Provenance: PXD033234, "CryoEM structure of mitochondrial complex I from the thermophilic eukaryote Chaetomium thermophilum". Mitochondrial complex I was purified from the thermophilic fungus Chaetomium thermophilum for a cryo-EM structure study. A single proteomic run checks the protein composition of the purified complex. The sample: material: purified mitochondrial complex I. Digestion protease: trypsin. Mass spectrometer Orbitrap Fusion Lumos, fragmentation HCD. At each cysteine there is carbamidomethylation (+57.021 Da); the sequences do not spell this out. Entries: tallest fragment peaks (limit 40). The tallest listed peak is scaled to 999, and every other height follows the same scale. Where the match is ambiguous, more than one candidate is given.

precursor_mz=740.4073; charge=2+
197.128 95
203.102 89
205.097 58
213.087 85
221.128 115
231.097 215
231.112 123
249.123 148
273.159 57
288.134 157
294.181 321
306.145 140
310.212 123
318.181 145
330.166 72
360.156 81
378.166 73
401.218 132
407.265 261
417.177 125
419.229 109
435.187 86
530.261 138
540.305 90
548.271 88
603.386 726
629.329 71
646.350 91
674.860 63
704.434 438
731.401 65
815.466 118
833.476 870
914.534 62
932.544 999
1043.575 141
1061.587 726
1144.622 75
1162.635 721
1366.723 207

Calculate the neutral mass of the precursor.
By the relation M = (m/z − 1.00728) × 2, M is 1478.800 Da.

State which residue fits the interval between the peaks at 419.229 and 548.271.
A gap of 129.042 fits glutamate (E), residue mass 129.043.

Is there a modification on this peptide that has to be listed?
Nope.

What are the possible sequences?
LGFTEVETPVLFK
ID confidence: 99%
Competing matches: -

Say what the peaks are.
* 294.181 = y2
* 407.265 = y3
* 603.386 = y5
* 704.434 = y6
* 833.476 = y7
* 932.544 = y8
* 1061.587 = y9
* 1162.635 = y10
* 1366.723 = y12
* 318.181 = b3
* 419.229 = b4
* 548.271 = b5
* 815.466 = y7-H2O
* 914.534 = y8-H2O
* 1043.575 = y9-H2O
* 1144.622 = y10-H2O
* 646.350 = y11-H2O 2+
* 674.860 = y12-H2O 2+
* 401.218 = b4-H2O
* 530.261 = b5-H2O
* 629.329 = b6-H2O
* 731.401 = parent-H2O 2+
* 197.128 = int(PV)
* 203.102 = int(TE-CO)
* 205.097 = int(GF)
* 213.087 = int(TE-H2O)
* 221.128 = int(FT-CO)
* 231.097 = int(TE)
* 231.112 = int(FT-H2O)
* 249.123 = int(FT)
* 288.134 = int(GFT-H2O)
* 306.145 = int(GFT)
* 310.212 = int(PVL)
* 330.166 = int(TEV)
* 360.156 = int(FTE-H2O)
* 378.166 = int(FTE)
* 435.187 = int(GFTE)

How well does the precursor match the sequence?
Error in ppm: -1.4 (calculated m/z 740.4083).